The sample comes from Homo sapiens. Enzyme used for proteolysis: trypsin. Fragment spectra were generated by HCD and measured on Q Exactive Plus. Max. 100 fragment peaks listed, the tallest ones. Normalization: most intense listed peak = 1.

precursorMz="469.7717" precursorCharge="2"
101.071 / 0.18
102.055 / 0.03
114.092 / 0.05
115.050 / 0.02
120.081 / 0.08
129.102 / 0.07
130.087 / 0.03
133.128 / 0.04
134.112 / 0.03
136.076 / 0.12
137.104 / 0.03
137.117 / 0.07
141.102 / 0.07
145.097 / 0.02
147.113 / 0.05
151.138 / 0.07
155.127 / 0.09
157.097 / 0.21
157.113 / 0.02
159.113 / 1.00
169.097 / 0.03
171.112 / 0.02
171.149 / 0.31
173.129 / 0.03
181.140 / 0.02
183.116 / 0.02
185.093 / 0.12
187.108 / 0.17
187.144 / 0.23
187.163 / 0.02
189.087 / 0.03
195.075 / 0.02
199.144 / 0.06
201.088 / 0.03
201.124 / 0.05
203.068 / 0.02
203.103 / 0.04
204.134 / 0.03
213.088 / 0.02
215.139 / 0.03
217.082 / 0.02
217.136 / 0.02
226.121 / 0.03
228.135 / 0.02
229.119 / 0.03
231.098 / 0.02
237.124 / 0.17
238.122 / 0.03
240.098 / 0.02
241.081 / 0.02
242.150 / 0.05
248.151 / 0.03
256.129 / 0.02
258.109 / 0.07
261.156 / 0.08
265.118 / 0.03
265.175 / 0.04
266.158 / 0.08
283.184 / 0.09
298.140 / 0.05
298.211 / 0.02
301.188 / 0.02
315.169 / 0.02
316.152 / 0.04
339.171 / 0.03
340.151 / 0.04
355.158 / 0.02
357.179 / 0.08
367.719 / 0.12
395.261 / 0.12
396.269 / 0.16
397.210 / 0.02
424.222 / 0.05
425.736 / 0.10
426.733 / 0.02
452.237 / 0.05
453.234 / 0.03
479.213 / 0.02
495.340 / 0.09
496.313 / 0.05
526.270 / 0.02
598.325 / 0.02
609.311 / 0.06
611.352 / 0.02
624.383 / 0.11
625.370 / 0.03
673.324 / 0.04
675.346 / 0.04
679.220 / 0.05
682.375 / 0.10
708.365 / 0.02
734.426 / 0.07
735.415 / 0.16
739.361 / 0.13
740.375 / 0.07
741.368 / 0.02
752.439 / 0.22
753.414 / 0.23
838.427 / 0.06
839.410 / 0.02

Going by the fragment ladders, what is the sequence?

The precursor, m/z 469.7717 with charge state 2+, has neutral mass 937.529 Da.

y series, reading in from the C-terminus, initial value water plus a proton (19.018):
y1 155.127: +136.109 = K(+8.01)
y2 283.184: +128.057 = Q
y3 396.269: +113.085 = L/I
y4 495.340: +99.071 = V
y5 624.383: +129.043 = E
y6 752.439: +128.056 = Q
Whole peptide (MH+) minus the last y ion: 186.10 = possibly W, or S + V

b series, reading in from the N-terminus, initial value a proton (1.007):
b2 187.108: +186.101 = possibly S + V
b3 315.169: +128.061 = Q

Sequence with mass gaps: [186.101]QEVLQK[+8.0142]. L is written for L/I.

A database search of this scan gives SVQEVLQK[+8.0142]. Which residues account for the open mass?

186.101 Da is SV, whose residues add up to 186.100.
Calculated mass 937.532 Da; observed 937.529 Da.

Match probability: 99%
Annotated peaks: 159.113: a2, 752.439: y6, 101.071: imm Q, 187.108: b2, 735.415: y6-NH3, 396.269: y3, 367.719: y6-H2O++, 624.383: y5, 155.127: y1, 495.340: y4, 283.184: y2, 266.158: y2-NH3, 357.179: VQE internal, 137.117: y1-H2O, 734.426: y6-H2O, 298.140: b3-NH3, 265.175: y2-H2O, 169.097: b2-H2O, 102.055: imm E, 315.169: b3